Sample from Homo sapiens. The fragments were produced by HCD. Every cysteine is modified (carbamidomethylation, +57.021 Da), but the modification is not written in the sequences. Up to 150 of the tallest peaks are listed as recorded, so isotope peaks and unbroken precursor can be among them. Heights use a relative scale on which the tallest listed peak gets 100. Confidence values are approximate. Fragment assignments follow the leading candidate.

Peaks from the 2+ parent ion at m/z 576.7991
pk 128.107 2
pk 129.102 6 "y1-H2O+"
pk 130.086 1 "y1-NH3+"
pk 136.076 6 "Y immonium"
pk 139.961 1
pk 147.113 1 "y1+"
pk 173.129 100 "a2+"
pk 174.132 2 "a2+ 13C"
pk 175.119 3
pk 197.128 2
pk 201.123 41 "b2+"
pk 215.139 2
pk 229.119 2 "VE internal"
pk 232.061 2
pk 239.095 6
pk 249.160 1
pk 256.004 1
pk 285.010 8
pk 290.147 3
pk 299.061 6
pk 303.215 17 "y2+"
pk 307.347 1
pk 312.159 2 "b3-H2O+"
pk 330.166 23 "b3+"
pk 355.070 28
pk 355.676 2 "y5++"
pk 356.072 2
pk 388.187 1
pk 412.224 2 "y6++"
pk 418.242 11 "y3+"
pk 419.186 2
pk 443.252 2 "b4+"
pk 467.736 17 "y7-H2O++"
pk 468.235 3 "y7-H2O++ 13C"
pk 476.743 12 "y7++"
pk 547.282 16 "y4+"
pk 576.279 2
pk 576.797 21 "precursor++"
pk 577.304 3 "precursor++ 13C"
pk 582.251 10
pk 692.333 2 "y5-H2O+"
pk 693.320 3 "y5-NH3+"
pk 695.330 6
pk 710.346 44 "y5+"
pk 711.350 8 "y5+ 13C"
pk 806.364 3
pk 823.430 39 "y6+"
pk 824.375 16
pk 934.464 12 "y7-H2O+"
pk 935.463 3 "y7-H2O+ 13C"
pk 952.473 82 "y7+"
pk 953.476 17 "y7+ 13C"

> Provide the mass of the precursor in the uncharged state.
From (m/z − 1.00728) × 2 we get 1151.584 Da.

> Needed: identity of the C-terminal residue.
Lysine (K).

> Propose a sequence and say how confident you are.
TVELYEDRK
How sure: confident, 99%

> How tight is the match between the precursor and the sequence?
Calculation gives m/z 576.7984, hence an error of +1.2 ppm.